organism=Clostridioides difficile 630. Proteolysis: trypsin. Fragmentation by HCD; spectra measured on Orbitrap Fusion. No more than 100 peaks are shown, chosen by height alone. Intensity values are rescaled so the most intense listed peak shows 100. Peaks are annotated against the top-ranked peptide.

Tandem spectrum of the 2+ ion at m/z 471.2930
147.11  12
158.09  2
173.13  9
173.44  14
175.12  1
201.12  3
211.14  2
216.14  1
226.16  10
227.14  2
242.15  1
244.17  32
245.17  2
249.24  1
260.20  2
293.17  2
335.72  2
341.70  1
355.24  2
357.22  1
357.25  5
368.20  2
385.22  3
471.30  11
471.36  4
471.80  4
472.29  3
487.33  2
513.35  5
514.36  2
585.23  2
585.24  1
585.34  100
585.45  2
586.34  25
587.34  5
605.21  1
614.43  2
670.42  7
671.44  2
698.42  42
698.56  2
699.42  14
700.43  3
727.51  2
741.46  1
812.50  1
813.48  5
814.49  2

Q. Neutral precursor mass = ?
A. The m/z less the proton mass (1.00728), all multiplied by 2, is 940.571 Da.

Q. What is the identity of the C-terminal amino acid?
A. Lysine, symbol K.

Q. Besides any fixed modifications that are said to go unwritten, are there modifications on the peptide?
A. No, there is none to report.

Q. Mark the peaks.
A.
147.11,y1 +K
244.17,y2 +P
357.25,y3 +L
741.46,y6 +RLD
201.12,b2 +SI
357.22,b3 +R
585.34,b5 +LD
293.17,b5^2+
698.42,b6 +L
226.16,y2-H2O
227.14,y2-NH3
173.13,a2
670.42,a6
471.30,prec^2+
211.14,internal LP
385.22,internal RLD
245.17,y2 13C
471.80,prec^2+ 13C
586.34,b5 13C
587.34,b5 13C2
699.42,b6 13C
700.43,b6 13C2

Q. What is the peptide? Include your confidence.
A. SIRLDLPK [near certain]